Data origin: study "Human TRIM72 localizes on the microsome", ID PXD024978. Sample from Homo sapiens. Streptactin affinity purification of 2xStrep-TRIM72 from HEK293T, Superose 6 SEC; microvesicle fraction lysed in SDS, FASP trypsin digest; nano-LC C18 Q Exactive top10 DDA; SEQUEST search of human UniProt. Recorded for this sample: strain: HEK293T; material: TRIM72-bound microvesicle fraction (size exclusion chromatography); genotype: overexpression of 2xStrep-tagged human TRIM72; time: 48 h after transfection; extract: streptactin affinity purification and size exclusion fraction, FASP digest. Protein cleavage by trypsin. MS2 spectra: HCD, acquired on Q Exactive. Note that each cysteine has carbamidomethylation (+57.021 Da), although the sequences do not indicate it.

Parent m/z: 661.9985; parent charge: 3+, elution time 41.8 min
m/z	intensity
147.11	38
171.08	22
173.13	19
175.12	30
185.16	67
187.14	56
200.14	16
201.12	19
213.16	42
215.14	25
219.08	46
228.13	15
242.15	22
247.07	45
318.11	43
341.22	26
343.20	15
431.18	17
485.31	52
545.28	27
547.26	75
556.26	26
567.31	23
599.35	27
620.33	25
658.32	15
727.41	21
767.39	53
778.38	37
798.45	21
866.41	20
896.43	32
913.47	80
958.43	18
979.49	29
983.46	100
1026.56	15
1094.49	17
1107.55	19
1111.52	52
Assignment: DMALNIGNEIDAQNPQIK
Reliability: 0.99
PTMs: none
Share of listed intensity explained: 31%
Bonds covered: 10 of 17
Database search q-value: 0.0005
Species: Homo sapiens
Labelled peaks: 913.47 = y8, 485.31 = y4, 219.08 = a2, 247.07 = b2, 318.11 = b3, 147.11 = y1, 599.35 = y5, 727.41 = y6, 798.45 = y7, 958.43 = b9, 658.32 = b6, 1026.56 = y9
Apparently also in the isolation window: VLQSEFCTAIR/2 at m/z 662.34, with 175.12 = y1, 213.16 = b2, 341.22 = b3, 767.39 = y6, 896.43 = y7, 983.46 = y8, 1111.52 = y9